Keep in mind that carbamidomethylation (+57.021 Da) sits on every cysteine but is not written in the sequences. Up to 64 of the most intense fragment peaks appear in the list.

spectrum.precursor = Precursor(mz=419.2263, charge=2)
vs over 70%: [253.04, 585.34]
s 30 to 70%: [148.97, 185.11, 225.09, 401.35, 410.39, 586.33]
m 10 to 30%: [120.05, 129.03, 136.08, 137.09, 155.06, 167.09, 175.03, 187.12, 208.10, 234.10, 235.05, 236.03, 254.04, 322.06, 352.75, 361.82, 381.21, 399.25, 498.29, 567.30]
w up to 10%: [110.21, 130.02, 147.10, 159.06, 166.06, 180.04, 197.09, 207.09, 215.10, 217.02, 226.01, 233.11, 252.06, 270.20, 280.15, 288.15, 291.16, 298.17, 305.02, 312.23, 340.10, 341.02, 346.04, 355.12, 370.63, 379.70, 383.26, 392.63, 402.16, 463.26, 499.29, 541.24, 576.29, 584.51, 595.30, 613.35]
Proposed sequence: DHSVTLR[+10.0083] [0.99]
Mods: a heavy SILAC label on R7
Theoretical neutral mass: 836.4380 Da
Backbone bonds with an ion: 6 of 6
Source protein: Glycine--tRNA ligase 1, mitochondrial (GRS1, P38088)
Species: Saccharomyces cerevisiae
Precursor neutral mass: 836.438 Da
Ions assigned: 167.09 = y1-H2O | 185.11 = y1 | 225.09 = a2 | 235.05 = b2-H2O | 253.04 = b2 | 280.15 = y2-H2O | 298.17 = y2 | 322.06 = b3-H2O | 340.10 = b3 | 361.82 = y6++ | 381.21 = y3-H2O | 399.25 = y3 | 410.39 = parent-H2O++ | 498.29 = y4 | 499.29 = y4 iso1 | 567.30 = y5-H2O | 585.34 = y5 | 586.33 = y5 iso1

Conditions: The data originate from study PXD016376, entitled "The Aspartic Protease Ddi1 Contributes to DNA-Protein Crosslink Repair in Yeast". Sampled organism(s): Saccharomyces cerevisiae. Cleaved with trypsin. Instrument: Orbitrap Fusion, HCD. Fragment masses are of low resolution, good to about 0.5 m/z.